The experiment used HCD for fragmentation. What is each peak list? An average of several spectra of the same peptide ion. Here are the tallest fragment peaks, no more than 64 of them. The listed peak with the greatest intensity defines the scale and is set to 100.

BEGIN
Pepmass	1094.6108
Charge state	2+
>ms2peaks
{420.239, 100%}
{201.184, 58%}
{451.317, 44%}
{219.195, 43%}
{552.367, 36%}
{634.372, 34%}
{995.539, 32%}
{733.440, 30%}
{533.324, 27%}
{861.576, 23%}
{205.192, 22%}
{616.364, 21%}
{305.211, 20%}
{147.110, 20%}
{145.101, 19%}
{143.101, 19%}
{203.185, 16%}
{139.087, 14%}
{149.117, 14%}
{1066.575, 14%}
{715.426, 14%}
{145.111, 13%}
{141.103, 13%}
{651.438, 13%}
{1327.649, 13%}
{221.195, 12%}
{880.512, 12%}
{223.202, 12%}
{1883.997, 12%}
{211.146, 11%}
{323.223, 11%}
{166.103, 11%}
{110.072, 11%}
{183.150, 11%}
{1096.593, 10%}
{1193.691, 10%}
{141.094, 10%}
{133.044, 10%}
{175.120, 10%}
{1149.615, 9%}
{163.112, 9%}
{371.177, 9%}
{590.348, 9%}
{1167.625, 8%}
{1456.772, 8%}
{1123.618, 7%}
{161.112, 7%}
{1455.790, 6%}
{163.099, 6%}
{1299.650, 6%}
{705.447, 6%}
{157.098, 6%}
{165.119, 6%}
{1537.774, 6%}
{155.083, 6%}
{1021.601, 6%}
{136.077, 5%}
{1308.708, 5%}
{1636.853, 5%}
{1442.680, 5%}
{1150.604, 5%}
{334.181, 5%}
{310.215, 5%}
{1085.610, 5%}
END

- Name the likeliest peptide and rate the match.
  [iTRAQ8plex]-DLTVFDATC[Carbamidomethyl]PLVTK[iTRAQ8plex] (confidence 99%)

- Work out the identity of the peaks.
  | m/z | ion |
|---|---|
| 420.239 | b1 |
| 451.317 | y1 |
| 552.367 | y2 |
| 634.372 | b3 |
| 995.539 | b6 |
| 733.440 | b4 |
| 533.324 | b2 |
| 861.576 | y5 |
| 616.364 | b3-H2O |
| 305.211 | intact tag |
| 1066.575 | b7 |
| 715.426 | b4-H2O |
| 651.438 | y3 |
| 1327.649 | b9 |
| 880.512 | b5 |
| 211.146 | internal PL |
| 183.150 | internal PL-CO |
| 1193.691 | y8 |
| 133.044 | imm(C(cam)) |
| 1149.615 | b8-H2O |
| 371.177 | internal C[Carbamidomethyl]PL |
| 1167.625 | b8 |
| 1456.772 | y10 isotope |
| 1455.790 | y10 |
| 1299.650 | a9 |
| 705.447 | a4 |
| 1537.774 | b11 |
| 1021.601 | y6 |
| 1308.708 | y9 |
| 1636.853 | b12 |
| 1150.604 | b8-H2O isotope |
| 310.215 | internal PLV |
| 1085.610 | p-H2O 2+ |

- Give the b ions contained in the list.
  b1, b2, b3, b4, b5, b6, b7, b8, b9, b11 and b12.